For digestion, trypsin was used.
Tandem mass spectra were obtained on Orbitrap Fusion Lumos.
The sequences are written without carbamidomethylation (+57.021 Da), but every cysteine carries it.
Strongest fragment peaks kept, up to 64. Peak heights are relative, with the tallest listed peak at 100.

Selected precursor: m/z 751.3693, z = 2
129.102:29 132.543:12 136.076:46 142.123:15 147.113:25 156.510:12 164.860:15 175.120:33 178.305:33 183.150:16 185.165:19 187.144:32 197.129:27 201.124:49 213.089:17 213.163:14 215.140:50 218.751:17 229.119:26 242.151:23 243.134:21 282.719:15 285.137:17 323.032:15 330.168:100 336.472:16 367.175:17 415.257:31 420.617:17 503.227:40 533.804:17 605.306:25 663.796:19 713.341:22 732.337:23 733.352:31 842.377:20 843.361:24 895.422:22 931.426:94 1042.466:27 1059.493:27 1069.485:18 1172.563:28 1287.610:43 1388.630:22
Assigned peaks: y4 (503.23), y6 (732.34), y8 (931.43), y9 (1059.49), y10 (1172.56), y11 (1287.61), y12 (1388.63), b2 (215.14), b3 (330.17), y7-H2O (842.38), y7-NH3 (843.36), y9-NH3 (1042.47), b2-H2O (197.13), a2 (187.14), internal-DL-CO (201.12), internal-DL (229.12), internal-LQ (242.15), internal-HF (285.14), internal-TQH (367.18)
Candidate peptides:
#1 ITDLQAQTQHFAE, 99%
Molecular formula: C65H100N18O23 | Matched intensity: 55% | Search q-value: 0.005